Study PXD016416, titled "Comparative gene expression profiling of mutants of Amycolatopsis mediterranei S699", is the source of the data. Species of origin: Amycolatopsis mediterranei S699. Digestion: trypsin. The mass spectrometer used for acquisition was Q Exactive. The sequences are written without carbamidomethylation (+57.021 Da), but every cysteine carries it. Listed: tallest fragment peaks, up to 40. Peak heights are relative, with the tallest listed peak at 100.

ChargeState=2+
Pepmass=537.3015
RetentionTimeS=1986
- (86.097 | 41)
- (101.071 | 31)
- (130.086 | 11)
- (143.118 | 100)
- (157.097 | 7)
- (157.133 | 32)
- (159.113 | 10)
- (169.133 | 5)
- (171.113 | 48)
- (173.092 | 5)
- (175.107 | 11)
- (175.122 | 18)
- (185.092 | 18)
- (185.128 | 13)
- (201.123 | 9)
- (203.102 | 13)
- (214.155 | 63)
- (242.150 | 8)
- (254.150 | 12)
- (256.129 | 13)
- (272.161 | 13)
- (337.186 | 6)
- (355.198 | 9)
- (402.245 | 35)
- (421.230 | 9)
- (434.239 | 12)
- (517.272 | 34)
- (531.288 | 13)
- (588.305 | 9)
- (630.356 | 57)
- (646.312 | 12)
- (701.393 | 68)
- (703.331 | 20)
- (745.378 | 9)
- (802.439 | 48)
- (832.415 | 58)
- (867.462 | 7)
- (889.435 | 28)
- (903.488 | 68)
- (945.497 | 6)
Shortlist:
* AVTTALDQVR - 99%
Modified residues: none
Elemental formula: C45H80N14O16
Monoisotopic mass: 1072.5877 Da
Precursor mass error: +0.7 ppm
Cleavages seen: 6 of 9
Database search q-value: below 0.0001
Protein match: Membrane spanning protein (RAM_02195, A0A9R0NQV5)
Protein positions: 12-21
Species: Amycolatopsis mediterranei
Measured neutral mass: 1072.588 Da
Order not shown by the fragments: A1-V2, Q8-R10
Fragment annotation:
143.118: a_2
903.488: y_8
701.393: y_6
630.356: y_5
171.113: b_2
802.439: y_7
86.097: imm(L/I)
402.245: y_3
517.272: y_4
157.133: internal AL-28
101.071: imm(Q)
185.092: internal TT-18
203.102: internal TT
185.128: internal AL
272.161: b_3
254.150: b_3-18
175.107: internal TT-28
355.198: b_4-18
201.123: internal VT
173.092: internal TA